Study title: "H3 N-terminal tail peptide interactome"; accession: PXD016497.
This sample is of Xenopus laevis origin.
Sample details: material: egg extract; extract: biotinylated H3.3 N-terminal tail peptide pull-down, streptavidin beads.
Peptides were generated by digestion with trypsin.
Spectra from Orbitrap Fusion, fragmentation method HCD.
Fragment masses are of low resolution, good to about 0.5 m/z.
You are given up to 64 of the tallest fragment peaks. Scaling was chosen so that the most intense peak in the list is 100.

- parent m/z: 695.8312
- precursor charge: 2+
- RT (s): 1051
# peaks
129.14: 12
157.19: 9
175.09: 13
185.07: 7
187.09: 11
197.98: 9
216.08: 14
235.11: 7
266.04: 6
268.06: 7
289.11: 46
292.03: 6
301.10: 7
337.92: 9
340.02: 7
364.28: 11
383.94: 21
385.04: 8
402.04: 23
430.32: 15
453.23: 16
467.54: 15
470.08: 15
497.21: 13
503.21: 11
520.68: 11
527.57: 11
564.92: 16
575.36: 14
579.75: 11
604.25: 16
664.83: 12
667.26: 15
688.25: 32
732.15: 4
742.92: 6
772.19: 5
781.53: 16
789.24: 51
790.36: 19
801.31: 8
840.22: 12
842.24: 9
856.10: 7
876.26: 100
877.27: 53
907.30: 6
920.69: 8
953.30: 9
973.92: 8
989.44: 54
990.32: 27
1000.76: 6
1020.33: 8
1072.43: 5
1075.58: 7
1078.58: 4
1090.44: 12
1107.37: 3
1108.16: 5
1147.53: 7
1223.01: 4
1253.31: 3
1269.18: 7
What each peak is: 876.26: y8; 989.44: y9; 877.27: y8 13C; 789.24: y7; 289.11: y2; 688.25: y6; 990.32: y9 13C; 402.04: b4; 383.94: b4-H2O; 790.36: y7 13C; 175.09: y1; 497.21: b5-H2O; 1090.44: y10; 187.09: b2; 503.21: y4; 301.10: b3; 772.19: y7-NH3; 1072.43: y10-H2O
Ranking:
  ADNTLSTGQVDNR: 0.99
Mods: none; Molecular formula: C54H91N19O24; Monoisotopic mass: 1389.6484 Da; Precursor error: -0.4 ppm; Share of listed intensity explained: 54%; Backbone bonds with an ion: 9 of 12; Taxon: Xenopus laevis